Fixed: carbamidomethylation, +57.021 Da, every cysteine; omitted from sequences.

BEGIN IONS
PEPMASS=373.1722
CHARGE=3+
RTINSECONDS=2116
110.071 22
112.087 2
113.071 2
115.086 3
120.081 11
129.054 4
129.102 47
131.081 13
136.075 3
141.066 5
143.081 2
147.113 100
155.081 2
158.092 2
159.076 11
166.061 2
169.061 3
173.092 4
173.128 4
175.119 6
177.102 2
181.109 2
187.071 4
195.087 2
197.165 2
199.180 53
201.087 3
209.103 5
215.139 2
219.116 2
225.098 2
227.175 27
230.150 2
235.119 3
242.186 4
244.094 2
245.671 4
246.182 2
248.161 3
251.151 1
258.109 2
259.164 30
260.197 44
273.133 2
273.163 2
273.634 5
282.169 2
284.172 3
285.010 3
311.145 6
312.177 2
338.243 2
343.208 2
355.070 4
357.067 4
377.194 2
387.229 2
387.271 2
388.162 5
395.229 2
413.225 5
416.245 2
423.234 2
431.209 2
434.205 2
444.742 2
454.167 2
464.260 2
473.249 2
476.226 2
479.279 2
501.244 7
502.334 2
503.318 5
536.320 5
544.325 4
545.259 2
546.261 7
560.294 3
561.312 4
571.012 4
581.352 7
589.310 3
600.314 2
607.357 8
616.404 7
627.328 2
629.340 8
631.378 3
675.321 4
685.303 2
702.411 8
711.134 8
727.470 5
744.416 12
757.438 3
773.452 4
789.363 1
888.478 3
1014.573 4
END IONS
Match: EGAANDFTHR
Assignment confidence: 90%
Precursor error: -0.1 ppm
Intensity explained: 12%
Measured neutral mass: 1116.495 Da
Residues whose order the peaks leave open: E1-G2
Annotated peaks:
ion	m/z
y1	175.12
y2	312.18
y3	413.23
y4	560.29
y5	675.32
y6	789.36
b2	187.07
b3	258.11
y1-NH3	158.09
b2-H2O	169.06
a2	159.08
immonium H	110.07
immonium R-NH3	112.09
immonium F	120.08

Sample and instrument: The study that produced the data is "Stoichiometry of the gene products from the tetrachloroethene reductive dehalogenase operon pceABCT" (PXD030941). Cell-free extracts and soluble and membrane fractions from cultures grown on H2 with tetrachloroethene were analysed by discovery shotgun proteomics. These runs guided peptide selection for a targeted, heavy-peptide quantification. Peptides were produced with trypsin as the protease. MS used: Orbitrap Exploris 480.